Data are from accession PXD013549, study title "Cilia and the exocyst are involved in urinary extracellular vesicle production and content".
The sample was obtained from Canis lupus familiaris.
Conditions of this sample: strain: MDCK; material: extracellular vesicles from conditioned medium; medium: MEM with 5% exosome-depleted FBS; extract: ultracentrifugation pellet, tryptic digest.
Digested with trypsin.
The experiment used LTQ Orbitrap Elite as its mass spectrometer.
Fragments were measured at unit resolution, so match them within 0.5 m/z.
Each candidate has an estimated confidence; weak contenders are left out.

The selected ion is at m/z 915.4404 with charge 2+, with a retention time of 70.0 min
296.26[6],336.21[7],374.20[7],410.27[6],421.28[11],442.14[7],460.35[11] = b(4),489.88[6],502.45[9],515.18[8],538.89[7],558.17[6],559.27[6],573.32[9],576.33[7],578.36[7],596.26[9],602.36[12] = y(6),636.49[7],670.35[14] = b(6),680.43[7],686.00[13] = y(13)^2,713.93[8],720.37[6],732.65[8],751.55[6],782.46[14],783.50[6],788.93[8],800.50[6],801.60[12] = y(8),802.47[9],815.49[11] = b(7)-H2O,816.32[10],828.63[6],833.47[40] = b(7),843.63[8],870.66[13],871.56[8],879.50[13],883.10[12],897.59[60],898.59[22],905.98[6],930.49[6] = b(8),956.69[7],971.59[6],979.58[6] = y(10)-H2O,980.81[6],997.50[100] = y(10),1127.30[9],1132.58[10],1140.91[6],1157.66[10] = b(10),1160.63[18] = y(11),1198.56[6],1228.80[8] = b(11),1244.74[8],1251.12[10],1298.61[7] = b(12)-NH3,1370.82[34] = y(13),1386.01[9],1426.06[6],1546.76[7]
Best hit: SDQEPLYPVQASPADGR (0.99)
PTMs: none | Formula: C78H120N22O29 | Precursor mass error: +3.9 ppm | Intensity explained: 40% | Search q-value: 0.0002 | Neutral mass: 1828.866 Da